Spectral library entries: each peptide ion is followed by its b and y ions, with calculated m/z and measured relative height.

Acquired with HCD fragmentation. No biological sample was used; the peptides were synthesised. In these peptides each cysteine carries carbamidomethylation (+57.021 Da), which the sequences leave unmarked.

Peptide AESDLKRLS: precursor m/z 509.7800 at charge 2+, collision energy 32
106.050 2 y1
201.087 59 b2
219.134 2 y2
288.119 6 b3
308.711 25 y5++
366.224 14 y6++
375.235 19 y3
403.146 10 b4
409.740 80 y7++
457.259 5 b8++
474.261 29 y8++
503.330 37 y4
516.230 2 b5
616.414 45 y5
731.441 29 y6
818.473 100 y7
947.516 6 y8

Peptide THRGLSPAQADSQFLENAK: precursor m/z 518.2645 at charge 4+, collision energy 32
147.113 17 y1
218.150 10 y2
239.114 6 b2
287.663 2 y5++
316.839 8 b9+++
326.680 12 b6++
332.193 23 y3
361.198 6 y6++
375.206 13 b7++
395.215 2 b3
407.871 3 b12+++
410.725 56 b8++
452.236 2 b4
461.235 51 y4
474.754 100 b9++
510.273 43 b10++
565.320 19 b5
567.786 51 b11++
574.320 83 y5
611.302 26 b12++
652.353 22 b6
675.331 16 b13++
721.388 85 y6
748.866 8 b14++
820.442 34 b8
849.446 7 y7
936.479 6 y8
948.501 12 b9
1019.538 2 b10

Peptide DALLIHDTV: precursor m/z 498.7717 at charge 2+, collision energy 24
118.086 12 y1
187.071 56 b2
219.134 3 y2
300.155 65 b3
349.198 3 y6++
405.740 38 y7++
413.239 18 b4
440.232 5 b8++
441.258 2 y8++
471.220 32 y4
526.324 3 b5
584.304 68 y5
663.382 2 b6
697.388 100 y6
778.409 4 b7
810.472 60 y7
879.457 24 b8

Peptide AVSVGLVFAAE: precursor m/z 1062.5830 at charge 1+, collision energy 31
148.060 8 y1
171.113 14 b2
219.098 18 y2
258.145 13 b3
357.213 49 b4
414.235 32 b5
437.203 13 y4
527.319 100 b6
536.271 9 y5
626.387 30 b7
773.456 9 b8
844.493 7 b9

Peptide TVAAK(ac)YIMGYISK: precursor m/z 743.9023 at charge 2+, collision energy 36
147.113 12 y1
201.123 100 b2
234.145 58 y2
272.160 49 b3
343.198 10 b4
347.229 30 y3
510.292 14 y4
513.303 4 b5
567.314 50 y5
572.807 2 y9++
698.354 58 y6
811.438 44 y7
974.502 58 y8
1144.607 16 y9
1215.644 15 y10
1286.681 20 y11

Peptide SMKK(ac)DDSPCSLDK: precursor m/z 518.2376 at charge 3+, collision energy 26
147.113 8 y1
219.080 9 b2
262.140 7 y2
316.657 4 b5++
360.173 94 y6++
374.171 18 b6++
375.224 3 y3
403.689 22 y7++
417.687 35 b7++
462.256 18 y4
466.213 4 b8++
517.280 3 b4
603.769 2 y10++
622.286 26 y5
632.307 9 b5
667.816 37 y11++
703.800 2 b12++
719.339 100 y6
733.337 7 y12++
747.334 13 b6
806.371 12 y7
834.366 22 b7
921.398 3 y8

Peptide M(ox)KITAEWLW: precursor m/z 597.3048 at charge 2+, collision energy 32
205.097 100 y1
276.138 14 b2
318.181 35 y2
345.678 2 b6++
389.222 17 b3
438.718 9 b7++
490.269 6 b4
495.260 4 b8++
561.307 10 b5
690.349 59 b6
704.340 3 y5
876.428 86 b7
989.512 35 b8

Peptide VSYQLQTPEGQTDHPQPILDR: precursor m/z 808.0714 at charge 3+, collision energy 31
175.119 19 y1
187.108 5 b2
290.146 3 y2
350.171 3 b3
403.230 6 y3
419.743 1 y7++
478.230 10 b4
488.272 3 y8++
516.314 1 y4
591.314 6 b5
596.309 2 y10++
613.367 22 y5
660.339 2 y11++
688.849 21 y12++
741.425 3 y6
753.371 6 y13++
801.897 100 y14++
820.420 2 b7
838.478 54 y7
852.421 50 y15++
916.450 13 y16++
972.992 20 y17++
975.537 20 y8
1037.022 2 y18++
1046.515 2 b9
1090.564 4 y9
1191.612 5 y10
1319.670 1 y11
1376.692 3 y12
1505.734 2 y13
1602.787 5 y14

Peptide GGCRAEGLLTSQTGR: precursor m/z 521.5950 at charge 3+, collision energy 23
216.095 1 b4++
231.127 2 y4++
232.140 5 y2
274.643 7 y5++
325.167 25 y6++
333.188 16 y3
344.645 1 b7++
381.709 17 y7++
401.187 29 b8++
431.182 1 b4
457.729 39 b9++
461.247 23 y4
502.219 2 b5
508.253 28 b10++
548.279 62 y5
551.769 4 b11++
615.798 2 b12++
631.262 7 b6
649.326 100 y6
666.322 3 b13++
688.283 8 b7
724.867 2 y13++
762.410 19 y7
801.367 53 b8
914.451 21 b9
1015.499 3 b10

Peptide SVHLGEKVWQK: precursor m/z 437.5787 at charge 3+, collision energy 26
147.113 7 y1
187.108 13 b2
275.171 3 y2
280.663 6 y4++
324.167 15 b3
344.711 4 y5++
376.208 9 b7++
409.232 2 y6++
425.743 6 b8++
437.251 5 b4
437.743 16 y7++
461.251 18 y3
494.285 27 y8++
518.782 3 b9++
560.319 11 y4
562.814 100 y9++
582.812 2 b10++
612.348 3 y10++
623.315 7 b6
688.414 1 y5
751.410 4 b7
850.478 2 b8
874.478 6 y7
987.562 2 y8

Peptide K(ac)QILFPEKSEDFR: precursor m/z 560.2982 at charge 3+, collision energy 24
175.119 1 y1
299.171 30 b2
322.187 31 y2
391.196 7 y6++
412.255 16 b3
437.214 1 y3
504.243 46 y8++
525.340 8 b4
577.777 24 y9++
634.320 38 y10++
653.289 19 y5
672.408 11 b5
679.354 19 b11++
690.862 100 y11++
754.891 21 y12++
781.384 6 y6
898.503 4 b7
910.427 4 y7
1007.479 9 y8
1154.548 1 y9